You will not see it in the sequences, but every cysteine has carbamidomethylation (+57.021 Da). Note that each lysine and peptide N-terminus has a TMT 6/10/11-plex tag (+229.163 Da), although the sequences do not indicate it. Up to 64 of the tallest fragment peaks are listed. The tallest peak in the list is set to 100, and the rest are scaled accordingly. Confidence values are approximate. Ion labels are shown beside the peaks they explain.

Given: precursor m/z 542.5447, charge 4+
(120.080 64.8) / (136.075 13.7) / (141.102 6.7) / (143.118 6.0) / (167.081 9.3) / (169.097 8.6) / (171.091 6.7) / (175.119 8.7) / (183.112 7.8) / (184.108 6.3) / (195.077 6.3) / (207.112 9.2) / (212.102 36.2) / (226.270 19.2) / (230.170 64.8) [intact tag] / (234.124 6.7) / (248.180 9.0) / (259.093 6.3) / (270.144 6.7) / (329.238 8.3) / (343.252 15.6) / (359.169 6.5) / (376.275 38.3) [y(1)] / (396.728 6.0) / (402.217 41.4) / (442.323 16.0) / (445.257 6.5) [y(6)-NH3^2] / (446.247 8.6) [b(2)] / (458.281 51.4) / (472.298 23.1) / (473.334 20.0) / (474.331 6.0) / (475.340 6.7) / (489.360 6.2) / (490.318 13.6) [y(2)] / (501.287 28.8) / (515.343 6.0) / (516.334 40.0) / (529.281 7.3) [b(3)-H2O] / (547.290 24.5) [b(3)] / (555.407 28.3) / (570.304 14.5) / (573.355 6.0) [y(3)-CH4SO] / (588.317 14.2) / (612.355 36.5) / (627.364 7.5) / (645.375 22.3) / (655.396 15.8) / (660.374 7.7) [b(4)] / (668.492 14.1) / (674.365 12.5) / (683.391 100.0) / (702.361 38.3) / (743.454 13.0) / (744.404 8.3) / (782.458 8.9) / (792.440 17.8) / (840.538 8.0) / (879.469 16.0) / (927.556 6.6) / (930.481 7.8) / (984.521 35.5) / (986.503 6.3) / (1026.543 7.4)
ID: SETITEEELVGLM[Oxidation]NK (0.90)
Mods: oxidation on M13
Monoisotopic mass: 2166.1495 Da
Precursor error: +0.1 ppm
From protein: Carbonyl reductase [NADPH] 1 (CBR1, P16152)
Location: 160-174
Organism: Homo sapiens
Precursor neutral mass: 2166.150 Da

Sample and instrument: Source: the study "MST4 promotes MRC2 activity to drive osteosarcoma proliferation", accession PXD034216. Origin (species): Homo sapiens. The sample: strain: SaOS-2; material: osteosarcoma cells; tmt mix: MST4 overexpression and empty vector control, three replicates each. The peptides result from digestion with trypsin. Instrument: Orbitrap Fusion (fragmentation by HCD).